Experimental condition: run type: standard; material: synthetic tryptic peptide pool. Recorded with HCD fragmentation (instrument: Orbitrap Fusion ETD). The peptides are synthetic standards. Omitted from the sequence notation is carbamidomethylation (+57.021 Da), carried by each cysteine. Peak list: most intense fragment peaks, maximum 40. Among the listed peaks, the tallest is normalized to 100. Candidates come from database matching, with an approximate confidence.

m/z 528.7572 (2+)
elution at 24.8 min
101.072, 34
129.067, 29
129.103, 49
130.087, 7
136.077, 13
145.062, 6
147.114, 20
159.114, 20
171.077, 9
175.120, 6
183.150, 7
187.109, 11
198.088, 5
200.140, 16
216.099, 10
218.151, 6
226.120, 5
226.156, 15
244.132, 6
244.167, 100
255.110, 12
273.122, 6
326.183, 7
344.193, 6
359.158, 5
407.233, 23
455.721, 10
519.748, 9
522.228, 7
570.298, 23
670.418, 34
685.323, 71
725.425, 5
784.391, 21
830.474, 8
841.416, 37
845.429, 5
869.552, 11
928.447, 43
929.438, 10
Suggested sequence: QSGVDYYPK
Confidence: 0.99
Other contenders: nothing close
PTMs: none | Molecular formula: C48H69N11O16 | Calculated monoisotopic mass: 1055.4924 Da | Precursor error: +7.1 ppm | Bonds covered: 8 of 8 | Neutral mass: 1055.500 Da | Termini: one end was not made by the enzyme
Identified fragments:
ion	m/z
y1 +K	147.114
y2 +P	244.167
y3 +Y	407.233
y4 +Y	570.298
y5 +D	685.323
y6 +V	784.391
y7 +G	841.416
y8 +S	928.447
b2 +QS	216.099
b3 +G	273.122
y1-H2O	129.103
y1-NH3	130.087
y2-H2O	226.156
y8-H2O++	455.721
b2-H2O	198.088
b3-H2O	255.110
a1	101.072
p-H2O++	519.748
internal SG	145.062
internal SGV-H2O	226.120
internal SGV	244.132
internal SGVD	359.158
imm Y	136.077
y8 isotope	929.438